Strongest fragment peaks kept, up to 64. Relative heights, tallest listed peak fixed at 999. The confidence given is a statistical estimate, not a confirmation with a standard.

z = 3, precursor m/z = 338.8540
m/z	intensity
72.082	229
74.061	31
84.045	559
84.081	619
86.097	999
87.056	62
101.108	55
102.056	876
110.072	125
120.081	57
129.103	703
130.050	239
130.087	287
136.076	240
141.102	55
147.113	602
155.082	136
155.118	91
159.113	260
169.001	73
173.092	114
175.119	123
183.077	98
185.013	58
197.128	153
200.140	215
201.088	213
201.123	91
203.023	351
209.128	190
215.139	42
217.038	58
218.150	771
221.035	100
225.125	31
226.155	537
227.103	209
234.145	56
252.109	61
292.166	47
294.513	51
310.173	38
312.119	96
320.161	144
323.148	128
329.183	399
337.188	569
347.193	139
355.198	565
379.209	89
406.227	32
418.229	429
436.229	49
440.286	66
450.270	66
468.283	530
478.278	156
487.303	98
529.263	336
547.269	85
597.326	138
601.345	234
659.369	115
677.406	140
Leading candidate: KPELEAEAK (confidence 0.99)
Mods: none | Molecular formula: C44H75N11O16 | Precursor mass error: +0.8 ppm | Matched intensity: 72% | Bond coverage: 7 of 8 | Taxon: Sordaria macrospora | Order taken from the database: K1-P2
Peak annotations: 74.061 y1^2 | 84.045 Imm-E-H2O | 84.081 Imm-K-NH3 | 86.097 Imm-L/I | 101.108 a1 | 102.056 Imm-E | 129.103 y1-H2O | 130.087 y1-NH3 | 147.113 y1 | 173.092 EA-CO internal | 183.077 EA-H2O internal | 200.140 y2-H2O | 201.088 EA internal | 201.123 y2-NH3 | 209.128 b2-NH3 | 218.150 y2 | 226.155 b2 | 227.103 PE internal | 329.183 y3-H2O | 337.188 b3-H2O | 347.193 y3 | 355.198 b3 | 418.229 y4 | 440.286 a4 | 450.270 b4-H2O | 468.283 b4 | 529.263 y5-H2O | 547.269 y5 | 597.326 b5

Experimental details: Biological source: Sordaria macrospora. Sample details: material: mycelium; medium: Sordaria Westergaard's medium with 50 nM biotin and 40 mg/L arginine; time: 4 days growth; treatment: biotin boost 10 µM, 30 min; extract: biotin affinity purification (Strep-Tactin). The enzyme used for digestion was trypsin. The instrument was Q Exactive HF. These are deconvoluted peaks, so an ion of higher charge, the precursor included, can appear at its 1+ m/z.